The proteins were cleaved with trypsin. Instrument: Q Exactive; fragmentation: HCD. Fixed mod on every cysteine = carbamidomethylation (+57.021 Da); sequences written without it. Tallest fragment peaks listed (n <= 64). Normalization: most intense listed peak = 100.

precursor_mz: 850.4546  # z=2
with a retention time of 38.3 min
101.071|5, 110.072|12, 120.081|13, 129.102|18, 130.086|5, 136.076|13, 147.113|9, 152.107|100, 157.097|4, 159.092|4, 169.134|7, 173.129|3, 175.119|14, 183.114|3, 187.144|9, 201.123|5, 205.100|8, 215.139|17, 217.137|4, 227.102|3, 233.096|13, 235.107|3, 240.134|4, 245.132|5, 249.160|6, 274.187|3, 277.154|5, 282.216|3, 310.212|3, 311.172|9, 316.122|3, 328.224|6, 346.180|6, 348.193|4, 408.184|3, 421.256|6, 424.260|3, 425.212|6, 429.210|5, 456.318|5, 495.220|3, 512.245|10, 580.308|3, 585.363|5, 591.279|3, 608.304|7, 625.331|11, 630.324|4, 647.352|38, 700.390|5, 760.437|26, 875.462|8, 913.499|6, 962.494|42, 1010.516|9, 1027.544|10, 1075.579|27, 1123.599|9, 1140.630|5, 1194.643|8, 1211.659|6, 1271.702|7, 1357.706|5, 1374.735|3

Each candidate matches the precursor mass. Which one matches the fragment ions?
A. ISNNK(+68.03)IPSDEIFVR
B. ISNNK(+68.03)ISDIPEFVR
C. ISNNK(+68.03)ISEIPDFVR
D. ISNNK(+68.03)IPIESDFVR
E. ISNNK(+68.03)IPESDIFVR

B, peptide ISNNK(+68.03)ISDIPEFVR. Matched b and y ion counts: 9 for A, 12 for B, 10 for C, 9 for D and 9 for E.

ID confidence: 90%
Fragment annotation: y8 = 962.494, y5 = 647.352, y9 = 1075.579, y6 = 760.437, y1 = 175.119, Imm-F = 120.081, b5 = 625.331, int(SNNK(+68.03)) = 512.245, y7 = 875.462, b5-NH3 = 608.304, y10 = 1271.702, int(NNK(+68.03)) = 425.212, y3 = 421.256, b2 = 201.123, b4 = 429.210, y5-NH3 = 630.324, y2 = 274.187, a2 = 173.129, b2-H2O = 183.114